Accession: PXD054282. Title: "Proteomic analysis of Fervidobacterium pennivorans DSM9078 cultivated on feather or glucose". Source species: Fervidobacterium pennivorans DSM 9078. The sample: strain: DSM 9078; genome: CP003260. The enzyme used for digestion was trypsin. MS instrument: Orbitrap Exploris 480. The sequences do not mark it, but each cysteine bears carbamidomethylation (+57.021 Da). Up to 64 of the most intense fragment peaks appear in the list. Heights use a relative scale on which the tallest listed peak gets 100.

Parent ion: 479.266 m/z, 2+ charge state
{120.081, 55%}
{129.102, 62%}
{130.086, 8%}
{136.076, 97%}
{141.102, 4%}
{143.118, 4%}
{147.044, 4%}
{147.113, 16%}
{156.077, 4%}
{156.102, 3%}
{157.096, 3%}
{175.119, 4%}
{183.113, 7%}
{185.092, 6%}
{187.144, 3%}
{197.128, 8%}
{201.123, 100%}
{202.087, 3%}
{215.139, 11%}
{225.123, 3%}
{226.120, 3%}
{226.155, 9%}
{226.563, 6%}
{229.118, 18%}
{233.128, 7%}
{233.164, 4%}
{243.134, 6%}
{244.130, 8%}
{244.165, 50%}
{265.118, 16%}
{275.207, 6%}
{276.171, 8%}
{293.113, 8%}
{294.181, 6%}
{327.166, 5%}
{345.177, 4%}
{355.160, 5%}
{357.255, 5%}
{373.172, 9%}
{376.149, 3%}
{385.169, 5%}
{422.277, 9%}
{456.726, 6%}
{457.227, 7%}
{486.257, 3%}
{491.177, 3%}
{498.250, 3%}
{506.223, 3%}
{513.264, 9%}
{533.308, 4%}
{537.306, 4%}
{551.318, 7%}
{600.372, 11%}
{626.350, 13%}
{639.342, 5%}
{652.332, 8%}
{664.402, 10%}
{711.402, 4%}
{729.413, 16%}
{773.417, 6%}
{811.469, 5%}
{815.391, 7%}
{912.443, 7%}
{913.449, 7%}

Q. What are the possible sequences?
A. DLESGVIPK
Probability: 99%

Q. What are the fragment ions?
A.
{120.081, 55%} ?
{129.102, 62%} y1-H2O
{130.086, 8%} y1-NH3
{136.076, 97%} ?
{141.102, 4%} ?
{143.118, 4%} ?
{147.044, 4%} ?
{147.113, 16%} y1
{156.077, 4%} ?
{156.102, 3%} ?
{157.096, 3%} ?
{175.119, 4%} ?
{183.113, 7%} ?
{185.092, 6%} ?
{187.144, 3%} ?
{197.128, 8%} ?
{201.123, 100%} a2
{202.087, 3%} ?
{215.139, 11%} ?
{225.123, 3%} ?
{226.120, 3%} internal-SGV-H2O
{226.155, 9%} ?
{226.563, 6%} ?
{229.118, 18%} b2
{233.128, 7%} ?
{233.164, 4%} ?
{243.134, 6%} ?
{244.130, 8%} internal-SGV
{244.165, 50%} y2
{265.118, 16%} ?
{275.207, 6%} ?
{276.171, 8%} ?
{293.113, 8%} ?
{294.181, 6%} ?
{327.166, 5%} ?
{345.177, 4%} ?
{355.160, 5%} ?
{357.255, 5%} ?
{373.172, 9%} internal-ESGV
{376.149, 3%} ?
{385.169, 5%} ?
{422.277, 9%} ?
{456.726, 6%} ?
{457.227, 7%} ?
{486.257, 3%} ?
{491.177, 3%} ?
{498.250, 3%} ?
{506.223, 3%} ?
{513.264, 9%} ?
{533.308, 4%} ?
{537.306, 4%} ?
{551.318, 7%} ?
{600.372, 11%} y6
{626.350, 13%} ?
{639.342, 5%} ?
{652.332, 8%} ?
{664.402, 10%} ?
{711.402, 4%} y7-H2O
{729.413, 16%} y7
{773.417, 6%} ?
{811.469, 5%} ?
{815.391, 7%} ?
{912.443, 7%} ?
{913.449, 7%} ?
Another precursor seems to contribute: KPSAELFLEFKK [z=3] - b2 226.155, y2 275.207, y3 422.277, b5 513.264, y4 551.318, b6 626.350, y5 664.402, b7 773.417, y6 811.469